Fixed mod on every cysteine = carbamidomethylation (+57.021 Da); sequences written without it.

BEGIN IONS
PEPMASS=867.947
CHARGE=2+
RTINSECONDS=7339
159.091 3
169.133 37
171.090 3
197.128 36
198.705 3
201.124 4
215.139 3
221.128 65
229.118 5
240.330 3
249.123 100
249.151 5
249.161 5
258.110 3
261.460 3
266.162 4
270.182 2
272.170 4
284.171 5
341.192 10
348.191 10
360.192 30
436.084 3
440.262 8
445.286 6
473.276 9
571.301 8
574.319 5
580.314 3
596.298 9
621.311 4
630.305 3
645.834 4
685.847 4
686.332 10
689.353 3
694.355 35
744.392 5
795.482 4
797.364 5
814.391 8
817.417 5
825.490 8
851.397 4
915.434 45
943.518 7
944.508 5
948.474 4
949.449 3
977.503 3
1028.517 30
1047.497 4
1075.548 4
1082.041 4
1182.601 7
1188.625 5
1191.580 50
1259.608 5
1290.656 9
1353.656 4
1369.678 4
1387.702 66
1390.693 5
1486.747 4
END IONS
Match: TFVPVYITQDMVGHK
Assignment confidence: almost certain, 99%
Could also be: none
PTMs: none | Calculated mass: 1733.8811 Da | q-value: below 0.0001 | Source protein: Small ribosomal subunit protein uS19 (rpsS, O66435) | Residues: 148-162 | Protein's organism: Aquifex aeolicus | Observed mass: 1733.879 Da | Stretches of unproven order: H14-K15
Annotated peaks: 249.123 b2; 1387.702 y12; 221.128 a2; 1191.580 y10; 915.434 y8; 169.133 internal VP-CO; 197.128 internal VP; 694.355 y12++; 360.192 internal PVY; 1028.517 y9; 686.332 y6; 348.191 b3; 341.192 y3; 1290.656 y11; 596.298 y10++; 473.276 internal PVYI; 440.262 y4; 814.391 y7; 571.301 y5; 817.417 y14++; 574.319 internal PVYIT; 284.171 y2; 797.364 y7-NH3; 685.847 y12-NH3++; 266.162 y2-H2O; 645.834 y11++; 215.139 internal IT

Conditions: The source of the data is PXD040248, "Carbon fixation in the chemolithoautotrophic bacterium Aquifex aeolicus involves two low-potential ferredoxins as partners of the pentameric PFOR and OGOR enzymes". Sample species: Aquifex aeolicus. Peptides were generated by digestion with trypsin. Spectra were acquired by HCD fragmentation; the instrument was Q Exactive.